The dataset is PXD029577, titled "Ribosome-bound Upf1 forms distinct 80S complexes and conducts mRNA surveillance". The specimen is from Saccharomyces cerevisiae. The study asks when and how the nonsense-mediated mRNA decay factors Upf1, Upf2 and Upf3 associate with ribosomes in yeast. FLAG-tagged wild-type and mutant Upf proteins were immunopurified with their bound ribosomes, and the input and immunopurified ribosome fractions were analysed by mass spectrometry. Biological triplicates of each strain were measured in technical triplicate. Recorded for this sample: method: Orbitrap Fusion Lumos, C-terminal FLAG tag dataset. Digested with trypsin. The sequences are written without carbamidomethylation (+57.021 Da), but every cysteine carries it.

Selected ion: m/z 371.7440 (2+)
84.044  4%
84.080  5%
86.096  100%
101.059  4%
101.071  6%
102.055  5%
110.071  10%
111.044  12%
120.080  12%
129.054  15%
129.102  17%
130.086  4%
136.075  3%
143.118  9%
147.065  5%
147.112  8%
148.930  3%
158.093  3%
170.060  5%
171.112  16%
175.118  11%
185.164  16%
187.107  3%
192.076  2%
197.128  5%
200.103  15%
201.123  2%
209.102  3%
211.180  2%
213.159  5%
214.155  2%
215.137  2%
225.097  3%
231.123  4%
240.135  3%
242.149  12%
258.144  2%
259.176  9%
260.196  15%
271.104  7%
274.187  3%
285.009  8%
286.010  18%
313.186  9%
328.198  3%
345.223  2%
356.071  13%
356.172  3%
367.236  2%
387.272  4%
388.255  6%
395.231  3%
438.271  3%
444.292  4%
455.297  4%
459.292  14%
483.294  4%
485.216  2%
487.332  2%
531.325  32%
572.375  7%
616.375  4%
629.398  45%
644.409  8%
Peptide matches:
1. IGLAQLK | firm
Modified residues: none | Explained intensity: 50% | Backbone bonds with an ion: 6 of 6 | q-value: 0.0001 | Protein match: Protein TOM71 (TOM71, P38825) | Residues the ladder does not order: none
Peak assignments: immonium Q-NH3 84.044, immonium K-NH3 84.080, immonium L/I 86.096, immonium Q 101.071, y(1)-H2O 129.102, y(1)-NH3 130.086, a(2) 143.118, y(1) 147.112, b(2) 171.112, int(GLA) 242.149, y(2) 260.196, int(LAQ) 313.186, y(3) 388.255, a(5) 455.297, y(4) 459.292, b(5) 483.294, y(5) 572.375, y(6) 629.398